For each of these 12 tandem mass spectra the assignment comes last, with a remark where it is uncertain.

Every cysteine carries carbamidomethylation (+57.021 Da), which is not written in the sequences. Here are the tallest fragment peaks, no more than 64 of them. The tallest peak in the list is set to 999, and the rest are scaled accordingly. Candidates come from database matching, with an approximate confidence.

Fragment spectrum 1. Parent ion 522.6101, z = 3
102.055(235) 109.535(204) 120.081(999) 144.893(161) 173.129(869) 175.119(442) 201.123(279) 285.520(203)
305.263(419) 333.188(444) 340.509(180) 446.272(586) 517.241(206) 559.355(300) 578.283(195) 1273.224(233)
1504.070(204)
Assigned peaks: y1+ +R (175.12); y3+ +SA (333.19); y4+ +L (446.27); y5+ +L (559.36); b2+ +SL (201.12); a2+ (173.13); Imm-E (102.06); Imm-F (120.08)
Call: SLDTIFGGSELLSAR (prob. 90%)

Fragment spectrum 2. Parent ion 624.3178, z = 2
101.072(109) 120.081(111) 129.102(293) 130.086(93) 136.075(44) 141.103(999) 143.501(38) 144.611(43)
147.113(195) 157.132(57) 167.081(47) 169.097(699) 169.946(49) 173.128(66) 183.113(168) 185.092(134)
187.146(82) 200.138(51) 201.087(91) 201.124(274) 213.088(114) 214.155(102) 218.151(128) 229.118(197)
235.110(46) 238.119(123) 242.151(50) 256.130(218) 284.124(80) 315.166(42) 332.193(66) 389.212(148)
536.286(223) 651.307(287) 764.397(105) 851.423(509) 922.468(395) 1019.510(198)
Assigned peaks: y1+ +K (147.11); y2+ +A (218.15); y3+ +N (332.19); y4+ +G (389.21); y5+ +F (536.29); y6+ +D (651.31); y7+ +I (764.40); y8+ +S (851.42); y9+ +A (922.47); y10+ +P (1019.51); b2+ +ID (229.12); y1-H2O+ (129.10); y1-NH3+ (130.09); y2-H2O+ (200.14); y3-NH3+ (315.17); a2+ (201.12); PA-CO internal (141.10); PA internal (169.10); DP-CO internal (185.09); DP internal (213.09); PAS-H2O internal (238.12); PAS internal (256.13); DPA internal (284.12); Imm-F (120.08)
Call: IDPASIDFGNAK (prob. 99%)

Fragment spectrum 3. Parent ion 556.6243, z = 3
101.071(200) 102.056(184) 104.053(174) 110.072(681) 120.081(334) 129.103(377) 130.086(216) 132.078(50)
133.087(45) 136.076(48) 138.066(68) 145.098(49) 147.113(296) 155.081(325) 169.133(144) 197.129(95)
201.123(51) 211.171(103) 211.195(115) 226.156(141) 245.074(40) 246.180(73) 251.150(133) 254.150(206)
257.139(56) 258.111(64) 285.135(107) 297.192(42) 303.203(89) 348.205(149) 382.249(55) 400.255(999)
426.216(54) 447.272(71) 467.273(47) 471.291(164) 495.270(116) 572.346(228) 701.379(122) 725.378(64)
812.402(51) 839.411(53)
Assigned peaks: y1+ +K (147.11); y2+ +V (246.18); y3+ +G (303.20); y4+ +P (400.26); y5+ +A (471.29); y6+ +T (572.35); y7+ +E (701.38); b2+ +VP (197.13); b4+ +LH (447.27); b6+ +FM (725.38); b7+ +N (839.41); y1-H2O+ (129.10); y1-NH3+ (130.09); y8-NH3+ (812.40); a2+ (169.13); PG internal (155.08); LH internal (251.15); PGV internal (254.15); HF-CO internal (257.14); HF internal (285.14); PLH internal (348.21); PLHF internal (495.27); Imm-Q (101.07); Imm-E (102.06); Imm-M (104.05); Imm-H (110.07); Imm-F (120.08)
Call: VPLHFMNQETAPGVK (prob. 99%)

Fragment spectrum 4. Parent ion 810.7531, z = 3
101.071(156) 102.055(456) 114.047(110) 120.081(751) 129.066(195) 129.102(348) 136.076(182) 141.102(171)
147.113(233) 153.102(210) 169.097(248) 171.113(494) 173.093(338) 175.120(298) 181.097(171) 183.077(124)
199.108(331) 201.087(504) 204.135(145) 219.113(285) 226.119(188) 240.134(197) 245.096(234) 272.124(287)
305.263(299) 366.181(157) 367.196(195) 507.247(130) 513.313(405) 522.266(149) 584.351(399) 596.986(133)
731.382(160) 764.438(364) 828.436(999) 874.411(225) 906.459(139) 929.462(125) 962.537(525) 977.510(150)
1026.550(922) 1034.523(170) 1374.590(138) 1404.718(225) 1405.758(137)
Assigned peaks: y1+ +R (175.12); y5+ (513.31); y6+ +A (584.35); y7+ +M[Oxidation] (731.38); y8+ +P (828.44); y10+ +PT (1026.55); b2+ +EA (201.09); b3+ +A (272.12); b9+ (906.46); b10+ +A (977.51); b11+ +G (1034.52); b15+ (1404.72); y8-CH4SO+ (764.44); y10-CH4SO+ (962.54); b2-H2O+ (183.08); b4-H2O+ (367.20); a1+ (102.06); a2+ (173.09); AG-CO internal (101.07); AG internal (129.07); AP-CO internal (141.10); AP internal (169.10); GL internal (171.11); PT-H2O internal (181.10); PT internal (199.11); PAG internal (226.12); APA internal (240.13); PM[Oxidation] internal (245.10)
Call: EAALAELHAAGLGAEPTPM[Oxidation]APAGIR (prob. 90%)

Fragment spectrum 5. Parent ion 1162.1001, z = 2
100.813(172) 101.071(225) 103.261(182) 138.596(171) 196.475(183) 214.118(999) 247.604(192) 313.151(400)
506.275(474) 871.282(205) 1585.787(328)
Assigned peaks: y4+ (506.28); y14+ (1585.79); b2+ +VN (214.12); PSQ internal (313.15); Imm-Q (101.07)
Call: VNIPSQVTFDTDSATIKPSFR (prob. 60%)

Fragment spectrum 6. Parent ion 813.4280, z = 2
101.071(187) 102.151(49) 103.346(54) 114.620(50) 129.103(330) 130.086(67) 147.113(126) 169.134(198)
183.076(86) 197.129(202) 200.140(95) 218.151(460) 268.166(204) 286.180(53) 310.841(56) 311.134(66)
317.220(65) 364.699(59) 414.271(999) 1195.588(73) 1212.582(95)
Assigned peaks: y1+ +K (147.11); y2+ +A (218.15); y3+ +V (317.22); y4+ +P (414.27); b12+ (1212.58); y1-H2O+ (129.10); y1-NH3+ (130.09); y2-H2O+ (200.14); b2-H2O+ (183.08); b3-H2O+ (311.13); VP-CO internal (169.13); VP internal (197.13); PVA internal (268.17); Imm-Q (101.07)
Call: EAQGDKDAANLVPVAK (prob. 90%)

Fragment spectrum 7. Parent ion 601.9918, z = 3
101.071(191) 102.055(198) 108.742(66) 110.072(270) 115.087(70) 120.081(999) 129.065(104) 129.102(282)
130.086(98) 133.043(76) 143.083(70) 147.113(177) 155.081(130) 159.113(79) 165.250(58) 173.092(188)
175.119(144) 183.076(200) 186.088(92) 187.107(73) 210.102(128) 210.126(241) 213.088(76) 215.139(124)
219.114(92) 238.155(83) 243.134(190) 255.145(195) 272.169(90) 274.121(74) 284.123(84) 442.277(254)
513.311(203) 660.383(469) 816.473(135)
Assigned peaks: y1+ +R (175.12); y2+ +P (272.17); y4+ +GL (442.28); y5+ +A (513.31); y6+ +F (660.38); y8+ +GV (816.47); b2+ +VS (187.11); y2-NH3+ (255.15); a2+ (159.11); AG internal (129.07); QG internal (186.09); TI internal (215.14); FA internal (219.11); IE internal (243.13); Imm-Q (101.07); Imm-E (102.06); Imm-F (120.08)
Call: VSTIETTQQGVFAGLPR (prob. 90%)

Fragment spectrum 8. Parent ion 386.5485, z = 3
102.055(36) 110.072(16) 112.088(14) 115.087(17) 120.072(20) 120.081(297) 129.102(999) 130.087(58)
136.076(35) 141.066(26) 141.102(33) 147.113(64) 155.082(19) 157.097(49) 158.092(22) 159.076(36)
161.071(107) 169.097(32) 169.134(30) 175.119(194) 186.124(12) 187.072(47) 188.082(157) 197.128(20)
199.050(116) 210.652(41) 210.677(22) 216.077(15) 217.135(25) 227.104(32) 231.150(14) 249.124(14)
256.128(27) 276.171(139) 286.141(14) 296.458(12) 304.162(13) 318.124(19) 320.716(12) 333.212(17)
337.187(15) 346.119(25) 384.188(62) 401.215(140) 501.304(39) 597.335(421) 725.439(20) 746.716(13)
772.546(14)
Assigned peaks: y1+ +R (175.12); y2+ +E (304.16); y3+ +P (401.22); y5+ +PV (597.34); b2+ +VG (157.10); b3+ +E (286.14); y1-NH3+ (158.09); y3-NH3+ (384.19); a2+ (129.10); GE-CO internal (159.08); PV-CO internal (169.13); GE internal (187.07); PV internal (197.13); PE internal (227.10); FK internal (276.17); Imm-E (102.06); Imm-R-NH3 (112.09); Imm-F (120.08)
Call: VGEFKPVPER (prob. 99%)

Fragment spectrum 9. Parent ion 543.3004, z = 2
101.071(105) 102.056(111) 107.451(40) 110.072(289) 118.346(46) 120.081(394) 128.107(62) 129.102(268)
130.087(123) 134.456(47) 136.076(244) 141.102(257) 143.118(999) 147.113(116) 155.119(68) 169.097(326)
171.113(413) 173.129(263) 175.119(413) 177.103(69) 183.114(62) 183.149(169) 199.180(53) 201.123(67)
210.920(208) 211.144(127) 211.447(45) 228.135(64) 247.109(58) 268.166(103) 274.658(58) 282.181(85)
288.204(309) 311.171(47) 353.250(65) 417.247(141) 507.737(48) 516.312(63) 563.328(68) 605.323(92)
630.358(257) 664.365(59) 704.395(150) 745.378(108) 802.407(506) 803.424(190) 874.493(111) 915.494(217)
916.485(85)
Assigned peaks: y1+ +R (175.12); y3+ +IE (417.25); y4+ +V (516.31); y5+ +N (630.36); y6+ +D (745.38); y7+ +G (802.41); y8+ +L (915.49); b2+ +GL (171.11); a2+ (143.12); Imm-E (102.06)
Call: GLLGDNVIER (prob. 99%)

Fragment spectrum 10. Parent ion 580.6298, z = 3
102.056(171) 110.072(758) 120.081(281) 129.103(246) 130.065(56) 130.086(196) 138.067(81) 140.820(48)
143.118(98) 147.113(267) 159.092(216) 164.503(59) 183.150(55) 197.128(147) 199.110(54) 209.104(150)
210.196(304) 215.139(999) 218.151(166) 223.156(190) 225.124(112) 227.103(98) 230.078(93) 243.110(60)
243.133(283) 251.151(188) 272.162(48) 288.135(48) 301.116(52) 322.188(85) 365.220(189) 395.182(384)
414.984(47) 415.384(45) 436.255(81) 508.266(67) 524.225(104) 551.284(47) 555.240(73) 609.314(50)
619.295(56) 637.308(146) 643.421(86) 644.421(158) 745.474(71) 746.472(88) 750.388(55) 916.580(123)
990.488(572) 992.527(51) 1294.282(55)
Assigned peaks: y1+ +K (147.11); y2+ +A (218.15); y3+ +F (365.22); y4+ +A (436.26); y5+ +D (551.28); y9+ (990.49); b2+ +IE (243.13); b5+ +WAH (637.31); b6+ +L (750.39); y1-H2O+ (129.10); y1-NH3+ (130.09); b2-H2O+ (225.12); b5-H2O+ (619.30); a2+ (215.14); a5+ (609.31); AH internal (209.10); HL-CO internal (223.16); PE internal (227.10); ND internal (230.08); HL internal (251.15); NDA internal (301.12); AHL internal (322.19); WAH internal (395.18); WAHL internal (508.27); EWAH internal (524.23); PEVND internal (555.24); Imm-E (102.06); Imm-H (110.07); Imm-F (120.08); Imm-W (159.09)
Call: IEWAHLPEVNDAFAK (prob. 99%)

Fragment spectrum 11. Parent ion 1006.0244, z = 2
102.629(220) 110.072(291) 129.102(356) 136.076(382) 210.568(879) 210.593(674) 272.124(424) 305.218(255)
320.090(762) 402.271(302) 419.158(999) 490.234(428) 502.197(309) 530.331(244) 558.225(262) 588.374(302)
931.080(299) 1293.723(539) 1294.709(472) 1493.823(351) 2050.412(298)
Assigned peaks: y4+ (402.27); y6+ +SV (588.37); y12+ (1293.72); y14+ +TV (1493.82); b3+ +VGD (272.12); b4+ +M[Oxidation] (419.16); a2+ (129.10); GDM[Oxidation] internal (320.09); Imm-Y (136.08)
Call: VGDM[Oxidation]VTVEYTQALSVALAK (prob. 90%)

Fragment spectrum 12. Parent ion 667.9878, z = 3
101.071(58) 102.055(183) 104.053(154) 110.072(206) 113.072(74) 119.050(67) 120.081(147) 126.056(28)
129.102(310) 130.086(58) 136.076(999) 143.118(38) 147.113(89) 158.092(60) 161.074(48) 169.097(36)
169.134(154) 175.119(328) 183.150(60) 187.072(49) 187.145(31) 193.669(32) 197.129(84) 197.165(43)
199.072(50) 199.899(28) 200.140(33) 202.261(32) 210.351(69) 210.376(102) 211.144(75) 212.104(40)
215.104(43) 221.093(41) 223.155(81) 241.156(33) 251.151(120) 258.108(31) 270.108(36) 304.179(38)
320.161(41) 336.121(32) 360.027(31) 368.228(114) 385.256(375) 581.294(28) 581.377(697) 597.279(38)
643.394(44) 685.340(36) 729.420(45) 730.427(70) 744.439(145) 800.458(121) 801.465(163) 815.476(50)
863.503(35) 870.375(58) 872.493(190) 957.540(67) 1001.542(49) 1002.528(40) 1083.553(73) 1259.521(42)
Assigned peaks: y1+ +R (175.12); y3+ +PL (385.26); y5+ +PV (581.38); y6+ +Y (744.44); y7+ +A (815.48); y8+ +G (872.49); y9+ +E (1001.54); b2+ +HL (251.15); b6+ (597.28); b9+ +SEG (870.38); y1-NH3+ (158.09); y3-NH3+ (368.23); b3-H2O+ (304.18); a2+ (223.16); PV-CO internal (169.13); PL-CO internal (183.15); EG internal (187.07); PV internal (197.13); PL internal (211.14); EGA internal (258.11); Imm-E (102.06); Imm-M (104.05); Imm-H (110.07); Imm-Y (136.08)
Call: HLAGM[Oxidation]ASEGMEGAYPVPLR (prob. 95%)

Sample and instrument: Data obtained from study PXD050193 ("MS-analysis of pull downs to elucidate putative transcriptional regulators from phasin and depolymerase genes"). The sample was prepared from Cupriavidus necator H16. Digestion was done with trypsin. Mass spectrometer used: Q Exactive HF. Processing: isotope clusters collapsed and converted to charge 1; other peaks left as measured.